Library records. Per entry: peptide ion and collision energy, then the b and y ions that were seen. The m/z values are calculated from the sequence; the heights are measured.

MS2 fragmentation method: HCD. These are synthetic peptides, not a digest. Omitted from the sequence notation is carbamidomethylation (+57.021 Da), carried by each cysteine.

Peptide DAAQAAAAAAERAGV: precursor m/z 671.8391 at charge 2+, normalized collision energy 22
118.09 <0.030> "y1"
175.11 <0.080> "y2"
187.07 <0.180> "b2"
246.14 <0.180> "y3"
258.11 <0.330> "b3"
386.17 <0.490> "b4"
402.25 <0.300> "y4"
457.20 <0.750> "b5"
528.24 <0.720> "b6"
531.29 <0.430> "y5"
543.29 <0.330> "y12^2"
549.27 <0.340> "b12^2"
578.81 <0.190> "y13^2"
584.79 <0.290> "b13^2"
599.28 <0.690> "b7"
602.33 <0.820> "y6"
613.30 <0.260> "b14^2"
670.32 <0.600> "b8"
673.36 <1.000> "y7"
741.35 <0.370> "b9"
744.40 <0.980> "y8"
812.39 <0.150> "b10"
815.44 <0.930> "y9"
886.47 <0.780> "y10"
941.43 <0.060> "b11"
957.51 <0.530> "y11"
1085.57 <0.080> "y12"
1097.53 <0.110> "b12"
1168.57 <0.040> "b13"
1225.59 <0.010> "b14"

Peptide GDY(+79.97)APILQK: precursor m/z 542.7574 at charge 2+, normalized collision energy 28
147.11 <0.130> "y1"
173.06 <0.130> "b2"
275.17 <0.160> "y2"
299.70 <0.020> "y5^2"
388.26 <0.330> "y3"
416.09 <0.680> "b3"
487.12 <0.240> "b4"
501.34 <0.060> "y4"
514.25 <0.080> "y8^2"
584.18 <0.070> "b5"
598.39 <1.000> "y5"
669.43 <0.320> "y6"
697.26 <0.110> "b6"
810.34 <0.070> "b7"
912.46 <0.290> "y7"
938.40 <0.030> "b8"

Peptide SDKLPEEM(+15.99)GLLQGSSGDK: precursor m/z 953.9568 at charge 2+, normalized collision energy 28
319.16 <0.030> "y3"
331.16 <0.320> "b3"
406.19 <0.060> "y4"
444.25 <1.000> "b4"
550.25 <0.220> "y6"
670.34 <0.040> "b6"
678.31 <0.100> "y7"
732.34 <0.210> "y14^2"
788.88 <0.170> "y15^2"
791.39 <0.090> "y8"
799.38 <0.050> "b7"
852.93 <0.280> "y16^2"
961.49 <0.100> "y10"
1108.53 <0.100> "y11"
1229.61 <0.040> "b11"
1237.57 <0.060> "y12"
1357.67 <0.040> "b12"
1463.67 <0.960> "y14"

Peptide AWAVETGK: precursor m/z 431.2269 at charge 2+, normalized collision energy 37
147.11 <0.244> "y1"
204.13 <0.551> "y2"
258.12 <0.539> "b2"
305.18 <1.000> "y3"
329.16 <0.038> "b3"
434.22 <0.410> "y4"
533.29 <0.282> "y5"
604.33 <0.872> "y6"
790.41 <0.038> "y7"

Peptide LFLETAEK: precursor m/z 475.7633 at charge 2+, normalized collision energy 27
147.11 <0.030> "y1"
261.16 <0.280> "b2"
276.16 <0.030> "y2"
345.69 <0.020> "y6^2"
347.19 <0.030> "y3"
374.24 <0.020> "b3"
419.22 <0.030> "y7^2"
448.24 <0.110> "y4"
577.28 <0.200> "y5"
690.37 <1.000> "y6"
837.44 <0.320> "y7"

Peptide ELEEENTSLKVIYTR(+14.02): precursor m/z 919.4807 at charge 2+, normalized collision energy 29
189.13 <0.340> "y1"
243.13 <0.360> "b2"
290.18 <0.130> "y2"
372.18 <0.370> "b3"
453.25 <0.760> "y3"
501.22 <0.160> "b4"
566.33 <1.000> "y4"
604.85 <0.290> "y10^2"
630.26 <0.150> "b5"
665.40 <0.830> "y5"
669.37 <0.450> "y11^2"
733.90 <0.880> "y12^2"
793.49 <0.790> "y6"
798.42 <0.890> "y13^2"
854.96 <0.140> "y14^2"
906.58 <0.480> "y7"
993.61 <0.880> "y8"
1094.66 <0.590> "y9"
1208.70 <0.720> "y10"
1337.74 <0.510> "y11"
1466.78 <0.380> "y12"

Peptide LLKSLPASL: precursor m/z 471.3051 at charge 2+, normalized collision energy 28
132.10 <0.570> "y1"
219.13 <1.000> "y2"
227.18 <0.180> "b2"
290.17 <0.040> "y3"
326.72 <0.100> "b6^2"
355.27 <0.040> "b3"
362.24 <0.060> "b7^2"
387.22 <0.450> "y4"
405.76 <0.120> "b8^2"
442.30 <0.080> "b4"
500.31 <0.030> "y5"
555.39 <0.250> "b5"
652.44 <0.020> "b6"
715.43 <0.390> "y7"
723.48 <0.290> "b7"
810.51 <0.210> "b8"
828.52 <0.110> "y8"

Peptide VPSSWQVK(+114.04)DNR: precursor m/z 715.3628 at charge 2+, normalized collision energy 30
175.12 <0.050> "y1"
197.13 <0.150> "b2"
284.16 <0.070> "b3"
289.16 <0.480> "y2"
371.19 <0.080> "b4"
404.19 <0.140> "y3"
437.23 <0.020> "y6^2"
530.27 <0.060> "y7^2"
557.27 <0.030> "b5"
573.79 <0.050> "y8^2"
617.30 <0.050> "y9^2"
646.33 <0.340> "y4"
665.83 <1.000> "y10^2"
685.33 <0.110> "b6"
745.40 <0.350> "y5"
784.40 <0.030> "b7"
873.45 <0.410> "y6"
1026.54 <0.030> "b8"
1059.53 <0.240> "y7"
1141.56 <0.040> "b9"
1146.57 <0.250> "y8"
1233.60 <0.420> "y9"
1330.65 <0.070> "y10"

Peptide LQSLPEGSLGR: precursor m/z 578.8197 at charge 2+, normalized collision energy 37
175.12 <0.050> "y1"
232.14 <0.020> "y2"
242.15 <0.320> "b2"
329.18 <0.210> "b3"
345.22 <0.010> "y3"
358.19 <0.090> "y7^2"
432.26 <0.010> "y4"
489.28 <0.190> "y5"
618.32 <0.050> "y6"
715.37 <1.000> "y7"
828.46 <0.100> "y8"
915.49 <0.570> "y9"
1043.55 <0.020> "y10"

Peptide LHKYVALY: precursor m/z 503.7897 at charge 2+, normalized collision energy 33
182.08 <1.000> "y1"
251.15 <0.610> "b2"
295.17 <0.350> "y2"
321.19 <0.020> "b5^2"
356.71 <0.200> "b6^2"
366.20 <0.020> "y3"
379.25 <0.140> "b3"
413.25 <0.120> "b7^2"
447.25 <0.220> "y7^2"
542.31 <0.260> "b4"
628.33 <0.020> "y5"
641.38 <0.210> "b5"
712.41 <0.570> "b6"
756.43 <0.120> "y6"
825.50 <0.130> "b7"
893.49 <0.030> "y7"

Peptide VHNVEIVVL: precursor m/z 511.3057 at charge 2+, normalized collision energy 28
132.10 <0.230> "y1"
231.17 <0.480> "y2"
237.13 <0.050> "b2"
290.15 <0.020> "b5^2"
346.69 <0.070> "b6^2"
351.18 <0.070> "b3"
396.22 <0.110> "b7^2"
445.76 <0.010> "b8^2"
450.25 <0.110> "b4"
579.29 <0.280> "b5"
692.37 <0.990> "b6"
791.44 <1.000> "b7"
890.51 <0.140> "b8"

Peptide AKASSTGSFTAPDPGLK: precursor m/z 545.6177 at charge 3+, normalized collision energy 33
147.11 <0.040> "y1"
200.14 <0.060> "b2"
260.20 <0.030> "y2"
271.18 <0.020> "b3"
313.68 <0.160> "y6^2"
317.22 <0.030> "y3"
349.20 <0.020> "y7^2"
414.27 <1.000> "y4"
445.24 <0.010> "b5"
469.73 <0.020> "b10^2"
529.30 <0.040> "y5"
545.28 <0.030> "y11^2"
603.31 <0.030> "b7"
626.35 <0.450> "y6"
688.33 <0.030> "b15^2"
690.34 <0.090> "b8"
697.39 <0.150> "y7"
798.44 <0.140> "y8"
837.41 <0.050> "b9"
938.46 <0.030> "b10"
1009.49 <0.010> "b11"

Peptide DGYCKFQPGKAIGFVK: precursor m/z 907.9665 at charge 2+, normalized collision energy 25
147.11 <0.090> "y1"
246.18 <0.120> "y2"
336.12 <0.100> "b3"
450.27 <0.300> "y4"
496.15 <0.160> "b4"
563.36 <0.130> "y5"
624.24 <0.130> "b5"
634.39 <0.140> "y6"
660.40 <0.090> "y12^2"
740.41 <0.270> "y13^2"
771.31 <0.260> "b6"
785.38 <0.080> "b14^2"
821.94 <0.070> "y14^2"
834.91 <0.360> "b15^2"
850.45 <1.000> "y15^2"
916.56 <0.930> "y9"
1044.62 <0.180> "y10"
1181.54 <0.070> "b10"
1191.69 <0.260> "y11"
1252.58 <0.040> "b11"
1319.78 <0.040> "y12"
1365.66 <0.060> "b12"

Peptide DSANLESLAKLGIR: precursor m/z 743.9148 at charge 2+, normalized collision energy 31
175.12 <0.250> "y1"
203.07 <0.130> "b2"
274.10 <1.000> "b3"
288.20 <0.150> "y2"
345.22 <0.620> "y3"
458.31 <0.580> "y4"
607.37 <0.230> "y11^2"
642.89 <0.100> "y12^2"
686.40 <0.040> "y13^2"
1029.52 <0.090> "b10"
1142.61 <0.050> "b11"
1213.73 <0.310> "y11"
1284.76 <0.050> "y12"